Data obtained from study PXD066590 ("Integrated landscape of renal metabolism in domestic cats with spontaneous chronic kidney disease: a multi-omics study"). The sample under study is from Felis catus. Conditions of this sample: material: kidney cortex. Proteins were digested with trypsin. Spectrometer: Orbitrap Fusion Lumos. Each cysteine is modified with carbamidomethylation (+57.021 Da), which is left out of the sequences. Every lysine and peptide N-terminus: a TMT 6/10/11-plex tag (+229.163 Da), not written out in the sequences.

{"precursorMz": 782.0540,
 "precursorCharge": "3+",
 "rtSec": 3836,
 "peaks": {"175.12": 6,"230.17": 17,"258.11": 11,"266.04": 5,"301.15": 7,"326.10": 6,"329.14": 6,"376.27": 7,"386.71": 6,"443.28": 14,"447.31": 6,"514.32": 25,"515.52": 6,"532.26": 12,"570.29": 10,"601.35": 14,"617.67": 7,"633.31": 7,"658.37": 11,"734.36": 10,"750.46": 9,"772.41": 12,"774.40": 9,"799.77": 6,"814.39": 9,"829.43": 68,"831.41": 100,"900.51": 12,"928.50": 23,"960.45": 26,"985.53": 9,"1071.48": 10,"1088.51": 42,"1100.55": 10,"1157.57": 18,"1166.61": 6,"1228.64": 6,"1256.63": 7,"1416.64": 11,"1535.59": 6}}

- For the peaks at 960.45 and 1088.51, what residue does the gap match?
  The separation is 128.06, consistent with glutamine (Q) at residue mass 128.06.

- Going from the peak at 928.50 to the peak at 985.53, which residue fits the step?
  Gap: 57.03 | Match: glycine (G) | Residue mass: 57.02

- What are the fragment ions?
  175.12 = y(1), 532.26 = y(4), 633.31 = y(5), 734.36 = y(6), 831.41 = y(7), 960.45 = y(8), 1088.51 = y(9), 1416.64 = y(13), 443.28 = b(2), 514.32 = b(3), 601.35 = b(4), 658.37 = b(5), 772.41 = b(7), 829.43 = b(8), 928.50 = b(9), 985.53 = b(10), 1100.55 = b(11), 1157.57 = b(12), 1256.63 = b(13), 814.39 = y(7)-NH3, 1071.48 = y(9)-NH3, 900.51 = a(9), 1228.64 = a(13), 258.11 = internal QE, 329.14 = internal GVGD, 230.17 = tag ion

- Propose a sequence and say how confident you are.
  #1 NVASGGGGVGDGVQEPTTGNWR - 99%

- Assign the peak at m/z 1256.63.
  The peak at m/z 1256.63 is b(13): the first 13 residues (NVASGGGGVGDGV), charge 1+.

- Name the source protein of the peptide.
  Dynamin-1-like protein (A0ABI7Y3G3), residues 634 to 655; it is shared, with other genes numbering 2.

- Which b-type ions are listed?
  b2, b3, b4, b5, b7, b8, b9, b10, b11, b12 and b13.